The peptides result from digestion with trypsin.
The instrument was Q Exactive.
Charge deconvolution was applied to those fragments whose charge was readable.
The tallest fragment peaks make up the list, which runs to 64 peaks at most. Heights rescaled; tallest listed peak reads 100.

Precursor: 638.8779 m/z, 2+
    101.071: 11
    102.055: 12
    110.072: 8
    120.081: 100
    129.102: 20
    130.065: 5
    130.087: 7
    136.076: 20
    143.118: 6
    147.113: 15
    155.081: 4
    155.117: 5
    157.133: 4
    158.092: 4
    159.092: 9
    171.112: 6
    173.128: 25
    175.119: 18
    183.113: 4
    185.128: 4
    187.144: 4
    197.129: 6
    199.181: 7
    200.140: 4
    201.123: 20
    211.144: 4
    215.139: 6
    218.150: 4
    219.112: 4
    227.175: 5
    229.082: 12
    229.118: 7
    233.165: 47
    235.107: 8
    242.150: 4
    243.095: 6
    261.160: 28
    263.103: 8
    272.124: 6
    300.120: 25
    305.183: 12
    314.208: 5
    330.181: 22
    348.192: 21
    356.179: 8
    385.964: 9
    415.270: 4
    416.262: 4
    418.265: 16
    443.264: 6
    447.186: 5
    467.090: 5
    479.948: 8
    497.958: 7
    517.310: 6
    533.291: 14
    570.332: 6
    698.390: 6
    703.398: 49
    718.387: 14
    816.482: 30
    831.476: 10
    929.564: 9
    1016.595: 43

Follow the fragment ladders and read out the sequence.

The precursor is at m/z 638.8779, its charge is 2+, and its neutral mass is 1275.741 Da.

y series from the C-terminal end, starting value H2O + H+ (19.018):
y1 147.113: +128.095 = K
y2 218.150: +71.037 = A
y3 305.183: +87.033 = S
y4 418.265: +113.082 = L/I
y5 533.291: +115.026 = D
y7 703.398: +170.107 = a gap that fits A + V, or G + L/I (order open)
y8 816.482: +113.084 = L/I
y9 929.564: +113.082 = L/I
y10 1016.595: +87.031 = S
Intact peptide (MH+) less the final y ion: 260.15 = a gap that fits F + L/I (order open)

Reading from the N-terminal end, the b series starts at a proton (1.007):
b2 261.160: +260.153 = a gap that fits F + L/I (order open)
b3 348.192: +87.032 = S

Result: <gap 260.153>SLL<gap 170.107>DLSAK, incomplete where a mass is shown. Any L could be I.

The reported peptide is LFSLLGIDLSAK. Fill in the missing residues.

The gap of 260.153 is LF, calculated 260.152.
The gap of 170.107 is GI, calculated 170.106.
Its calculated mass is 1275.744 Da, and the precursor gives 1275.741.

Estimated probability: 0.99
Fragment ions: immonium F 120.081, y1-H2O 129.102, y1-NH3 130.087, int(LG-CO) 143.118, y1 147.113, int(LG) 171.112, int(LL-CO) 199.181, y2-H2O 200.140, y2-NH3 201.123, y2 218.150, int(LL) 227.175, int(ID) 229.118, a2 233.165, int(FS) 235.107, b2 261.160, y3 305.183, int(SLL) 314.208, b3-H2O 330.181, b3 348.192, y4 418.265, b4-H2O 443.264, y5 533.291, y7 703.398, y8 816.482, y9 929.564, y10 1016.595